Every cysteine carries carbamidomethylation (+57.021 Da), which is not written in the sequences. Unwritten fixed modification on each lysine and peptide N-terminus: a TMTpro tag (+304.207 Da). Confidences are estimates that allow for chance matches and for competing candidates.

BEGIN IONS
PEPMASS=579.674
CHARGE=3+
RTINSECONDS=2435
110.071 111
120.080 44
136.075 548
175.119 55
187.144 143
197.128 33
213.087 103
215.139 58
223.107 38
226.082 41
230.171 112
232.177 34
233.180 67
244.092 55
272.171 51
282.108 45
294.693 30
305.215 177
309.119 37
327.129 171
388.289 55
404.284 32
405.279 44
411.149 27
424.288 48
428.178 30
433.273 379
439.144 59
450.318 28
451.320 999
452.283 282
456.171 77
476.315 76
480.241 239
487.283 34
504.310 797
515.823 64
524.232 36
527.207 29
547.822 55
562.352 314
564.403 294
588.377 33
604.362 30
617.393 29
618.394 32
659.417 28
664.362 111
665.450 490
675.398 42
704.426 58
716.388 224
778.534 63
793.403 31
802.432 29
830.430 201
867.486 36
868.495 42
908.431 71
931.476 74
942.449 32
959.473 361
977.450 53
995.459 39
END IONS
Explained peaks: y1 +K = 451.320 | y2 +I = 564.403 | y3 +T = 665.450 | y4 +I = 778.534 | b1 +Q = 433.273 | b2 +A = 504.310 | b4 +PD = 716.388 | b5 +N = 830.430 | b6 +E = 959.473 | b2-NH3 = 487.283 | b6-NH3 = 942.449 | a1 = 405.279 | a2 = 476.315 | a5 = 802.432 | a6 = 931.476 | int. IT-CO = 187.144 | int. IT-H2O = 197.128 | int. PD = 213.087 | int. IT = 215.139 | int. NE-H2O = 226.082 | int. NE = 244.092 | int. PDN = 327.129 | int. PDNE = 456.171 | tag ion = 305.215
Candidates: {"QAPDNEITIK": "very high"}
Modified residues: only the fixed ones | Elemental formula: C64[13C]14H131N15[15N]4O24 | Cleavages seen: 8 of 9 | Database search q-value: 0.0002 | From protein: Cell growth-regulating nucleolar protein (LYAR, Q9NX58) | Residues: 321-330 | Organism: Homo sapiens | Order taken from the database: P3-D4
Another precursor seems to contribute: VVNSYPLAHK/3 at m/z 579.35, with y2 = 588.377 | b3 = 617.393 | y3 = 659.417 | b4 = 704.426 | b5 = 867.486

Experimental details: The sample material stems from Homo sapiens. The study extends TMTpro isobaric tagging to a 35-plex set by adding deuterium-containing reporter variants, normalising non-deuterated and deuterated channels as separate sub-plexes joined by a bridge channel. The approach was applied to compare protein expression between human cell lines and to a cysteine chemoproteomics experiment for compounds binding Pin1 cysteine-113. Cell lysis in 8 M urea/EPPS, reduction (TCEP), alkylation (iodoacetamide), chloroform-methanol precipitation, Lys-C/trypsin digestion, TMTpro/TMTproD labelling with bridge channel, pooling, Sep-Pak desalting; Orbitrap Exploris 480 / Eclipse LC-MS/MS. For digestion, trypsin was used. Fragmentation method: HCD.